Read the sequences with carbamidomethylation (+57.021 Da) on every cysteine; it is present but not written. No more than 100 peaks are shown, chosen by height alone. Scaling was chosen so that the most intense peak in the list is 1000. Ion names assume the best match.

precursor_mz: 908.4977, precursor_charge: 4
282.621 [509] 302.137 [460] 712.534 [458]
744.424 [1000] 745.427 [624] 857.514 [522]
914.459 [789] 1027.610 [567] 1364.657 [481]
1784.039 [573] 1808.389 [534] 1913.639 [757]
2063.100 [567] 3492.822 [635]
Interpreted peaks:
744.424: y7
857.514: y8 +I
1027.610: y10 +GL
914.459: b9
302.137: TAE internal
745.427: y7 isotope
Top candidate: SNDGKIEGLTAEFVNLEFLSLINVGLISVSNLPK - 60%
Measured neutral mass: 3629.962 Da

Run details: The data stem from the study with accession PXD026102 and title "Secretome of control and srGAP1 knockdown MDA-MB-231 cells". The sample under study is from Homo sapiens. The sample: strain: MDA-MB-231; material: conditioned medium (secretome); health: breast cancer; time: 48 h conditioning. Digestion was done with trypsin. MS/MS acquired on Q Exactive HF.